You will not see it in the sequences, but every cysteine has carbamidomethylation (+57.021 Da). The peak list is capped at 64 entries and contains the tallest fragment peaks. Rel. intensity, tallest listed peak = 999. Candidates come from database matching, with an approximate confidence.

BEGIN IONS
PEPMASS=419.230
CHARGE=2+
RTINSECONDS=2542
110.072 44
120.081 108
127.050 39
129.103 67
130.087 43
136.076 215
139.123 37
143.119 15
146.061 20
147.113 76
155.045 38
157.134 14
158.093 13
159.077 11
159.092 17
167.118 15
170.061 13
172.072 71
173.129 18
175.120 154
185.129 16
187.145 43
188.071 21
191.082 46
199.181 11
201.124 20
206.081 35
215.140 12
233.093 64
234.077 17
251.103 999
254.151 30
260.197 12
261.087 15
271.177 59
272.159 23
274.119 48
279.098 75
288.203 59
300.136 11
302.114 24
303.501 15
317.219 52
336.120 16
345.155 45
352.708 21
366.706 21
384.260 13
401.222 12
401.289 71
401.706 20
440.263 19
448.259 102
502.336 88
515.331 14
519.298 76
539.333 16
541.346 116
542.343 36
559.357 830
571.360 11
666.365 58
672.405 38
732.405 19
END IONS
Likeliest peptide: DYGTILR
Chance of being right: 0.99
Formula: C37H60N10O12; Calculated monoisotopic mass: 836.4392 Da; Matched intensity: 65%; Cleavages seen: 5 of 6; Neutral mass: 836.445 Da
Ions assigned:
imm Y: 136.08
y(1)-NH3: 158.09
int GT: 159.08
y(1): 175.12
int TI-CO: 187.15
int TI: 215.14
a(2): 251.10
int GTI-H2O: 254.15
b(2)-H2O: 261.09
y(2)-NH3: 271.18
int GTI: 272.16
b(2): 279.10
y(2): 288.20
b(3): 336.12
y(6)-H2O++: 352.71
y(3)-NH3: 384.26
y(3): 401.29
y(4): 502.34
y(5)-H2O: 541.35
y(5): 559.36

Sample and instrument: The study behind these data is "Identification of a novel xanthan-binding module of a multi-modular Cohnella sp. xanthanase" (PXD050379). Material from Cohnella sp. was analysed. Recorded for this sample: strain: 56 VKM B-36720; genome: JAZDQE000000000; material: culture supernatant (secretome); extract: in-gel tryptic digest. Digestion of the proteins employed trypsin. Instrument: Q Exactive HF, HCD.